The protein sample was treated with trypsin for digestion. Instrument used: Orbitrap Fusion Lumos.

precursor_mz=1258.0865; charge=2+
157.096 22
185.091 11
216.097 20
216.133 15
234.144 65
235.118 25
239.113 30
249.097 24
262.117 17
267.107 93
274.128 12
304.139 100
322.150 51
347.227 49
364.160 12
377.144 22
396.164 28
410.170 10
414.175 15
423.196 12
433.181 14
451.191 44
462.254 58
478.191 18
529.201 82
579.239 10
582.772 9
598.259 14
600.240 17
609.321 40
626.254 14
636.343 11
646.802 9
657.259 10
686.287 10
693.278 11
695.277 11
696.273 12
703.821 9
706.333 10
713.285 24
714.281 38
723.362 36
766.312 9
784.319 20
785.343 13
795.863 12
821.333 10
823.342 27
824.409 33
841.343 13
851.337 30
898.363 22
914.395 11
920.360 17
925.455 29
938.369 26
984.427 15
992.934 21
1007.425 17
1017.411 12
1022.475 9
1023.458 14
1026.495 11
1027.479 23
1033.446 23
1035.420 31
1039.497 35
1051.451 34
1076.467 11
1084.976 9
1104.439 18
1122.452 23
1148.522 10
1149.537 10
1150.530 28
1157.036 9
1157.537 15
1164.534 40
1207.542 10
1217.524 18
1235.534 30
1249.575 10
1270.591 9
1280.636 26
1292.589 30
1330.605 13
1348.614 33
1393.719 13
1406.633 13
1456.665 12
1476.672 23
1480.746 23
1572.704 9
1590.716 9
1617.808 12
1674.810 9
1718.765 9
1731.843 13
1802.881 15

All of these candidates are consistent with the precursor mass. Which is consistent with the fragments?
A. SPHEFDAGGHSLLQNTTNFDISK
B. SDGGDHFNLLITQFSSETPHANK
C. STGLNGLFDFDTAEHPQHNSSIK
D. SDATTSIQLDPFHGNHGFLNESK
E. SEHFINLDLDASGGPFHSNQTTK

The answer is A. The matched b and y ions number 30 for A, 1 for B, 2 for C, 1 for D and 1 for E.

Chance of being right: 99%
Peak labels:
234.144 y2
347.227 y3
462.254 y4
609.321 y5
723.362 y6
824.409 y7
925.455 y8
1039.497 y9
1280.636 y11
1393.719 y12
1480.746 y13
1617.808 y14
1731.843 y16
1802.881 y17
185.091 b2
322.150 b3
451.191 b4
598.259 b5
713.285 b6
784.319 b7
841.343 b8
898.363 b9
1035.420 b10
1122.452 b11
1235.534 b12
1348.614 b13
1476.672 b14
1590.716 b15
795.863 b15 2+
1084.976 b20 2+
216.133 y2-H2O
706.333 y6-NH3
1022.475 y9-NH3
1149.537 y10-H2O
1150.530 y10-NH3
1157.036 y21-H2O 2+
1157.537 y21-NH3 2+
304.139 b3-H2O
433.181 b4-H2O
695.277 b6-H2O
766.312 b7-H2O
823.342 b8-H2O
1017.411 b10-H2O
1104.439 b11-H2O
1217.524 b12-H2O
1330.605 b13-H2O
1572.704 b15-H2O
1076.467 b20-NH3 2+
157.096 a2
423.196 a4
1007.425 a10
1207.542 a12
1249.575 prec-NH3 2+
216.097 int NT
235.118 int PH
239.113 int HE-CO
249.097 int HE-H2O
262.117 int NF
267.107 int HE
364.160 int PHE
377.144 int NFD
396.164 int HEF-H2O
414.175 int HEF
478.191 int TNFD
529.201 int HEFD
626.254 int PHEFD